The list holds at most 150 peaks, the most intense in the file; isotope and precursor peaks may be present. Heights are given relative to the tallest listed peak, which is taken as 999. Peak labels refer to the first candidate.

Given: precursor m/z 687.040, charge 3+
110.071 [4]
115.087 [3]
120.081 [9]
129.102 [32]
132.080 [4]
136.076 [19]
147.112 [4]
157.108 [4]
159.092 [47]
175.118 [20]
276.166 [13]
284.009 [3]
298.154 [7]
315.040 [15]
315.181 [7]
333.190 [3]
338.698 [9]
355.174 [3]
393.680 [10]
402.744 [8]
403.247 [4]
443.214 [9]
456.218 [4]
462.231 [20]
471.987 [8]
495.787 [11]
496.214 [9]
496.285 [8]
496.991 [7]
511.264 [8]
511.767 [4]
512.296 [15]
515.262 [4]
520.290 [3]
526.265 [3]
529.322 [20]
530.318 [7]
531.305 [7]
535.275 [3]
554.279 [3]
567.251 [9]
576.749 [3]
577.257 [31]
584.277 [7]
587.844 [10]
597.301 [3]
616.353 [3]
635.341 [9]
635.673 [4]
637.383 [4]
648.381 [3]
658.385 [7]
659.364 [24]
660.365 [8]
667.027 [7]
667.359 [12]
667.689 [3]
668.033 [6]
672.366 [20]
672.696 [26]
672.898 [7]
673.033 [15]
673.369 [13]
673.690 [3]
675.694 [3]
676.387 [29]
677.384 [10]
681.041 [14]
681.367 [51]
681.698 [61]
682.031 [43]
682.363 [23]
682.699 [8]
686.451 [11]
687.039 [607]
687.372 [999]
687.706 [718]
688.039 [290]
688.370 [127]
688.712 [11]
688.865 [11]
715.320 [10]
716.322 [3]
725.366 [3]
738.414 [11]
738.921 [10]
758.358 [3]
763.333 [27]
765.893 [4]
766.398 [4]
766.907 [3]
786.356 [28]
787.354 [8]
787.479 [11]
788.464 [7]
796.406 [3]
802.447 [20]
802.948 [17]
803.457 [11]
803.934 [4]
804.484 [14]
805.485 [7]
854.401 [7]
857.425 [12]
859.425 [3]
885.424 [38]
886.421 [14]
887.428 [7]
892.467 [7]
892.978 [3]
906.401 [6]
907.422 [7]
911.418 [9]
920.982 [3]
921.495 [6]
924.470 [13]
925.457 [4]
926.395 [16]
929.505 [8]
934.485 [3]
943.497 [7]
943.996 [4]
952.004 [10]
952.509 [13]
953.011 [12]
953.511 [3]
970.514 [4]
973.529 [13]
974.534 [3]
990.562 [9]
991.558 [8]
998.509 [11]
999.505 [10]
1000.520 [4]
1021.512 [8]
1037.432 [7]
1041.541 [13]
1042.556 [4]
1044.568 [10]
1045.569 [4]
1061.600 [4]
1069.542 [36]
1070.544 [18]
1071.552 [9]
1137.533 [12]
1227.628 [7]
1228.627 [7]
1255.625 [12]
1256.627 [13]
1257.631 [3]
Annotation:
175.118: y1
276.166: y2
529.322: y4
676.387: y5
338.698: y5++
804.484: y6
402.744: y6++
990.562: y7
495.787: y7++
1061.600: y8
531.305: y8++
587.844: y9++
637.383: y10++
672.898: y11++
738.414: y12++
802.447: y14++
456.218: b4
584.277: b6
715.320: b7
786.356: b8
393.680: b8++
885.424: b9
443.214: b9++
998.509: b10
1069.542: b11
535.275: b11++
1255.625: b12
765.893: b14++
892.467: b16++
157.108: y1-H2O
512.296: y4-NH3
658.385: y5-H2O
659.364: y5-NH3
973.529: y7-NH3
1044.568: y8-NH3
496.214: b5-NH3
567.251: b6-NH3
526.265: b11-H2O++
934.485: b17-NH3++
758.358: a8
857.425: a9
970.514: a10
1227.628: a12
681.041: parent-H2O+++
681.367: parent-NH3+++
687.039: parent+++
315.181: int WK
120.081: Imm-F
159.092: Imm-W
403.247: y6++ isotope
496.285: y7++ isotope
660.365: y5-NH3 isotope
677.384: y5 isotope
681.698: parent-NH3+++ isotope
682.031: parent-NH3+++ 2nd isotope
682.363: parent-NH3+++ 3rd isotope
687.372: parent+++ isotope
687.706: parent+++ 2nd isotope
688.039: parent+++ 3rd isotope
716.322: b7 isotope
738.921: y12++ isotope
766.398: b14++ isotope
787.354: b8 isotope
802.948: y14++ isotope
805.485: y6 isotope
886.421: b9 isotope
887.428: b9 2nd isotope
974.534: y7-NH3 isotope
991.558: y7 isotope
999.505: b10 isotope
1045.569: y8-NH3 isotope
1070.544: b11 isotope
1071.552: b11 2nd isotope
1228.627: a12 isotope
1256.627: b12 isotope
1257.631: b12 2nd isotope
Peptide candidates:
  (pyro)-QTSRGAMAVLAWKFPRTR - very high, 99%
Chemical formula: C92H147N29O23S
Monoisotopic mass: 2058.0945 Da
Bond coverage: 12 of 17
Source protein: Alpha-N-acetylneuraminide alpha-2,8-sialyltransferase (ST8SIA1, Q92185)
Species: Homo sapiens
Measured neutral mass: 2058.098 Da

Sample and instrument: The sample was obtained from Homo sapiens. For digestion, trypsin was used. The fragments were produced by HCD.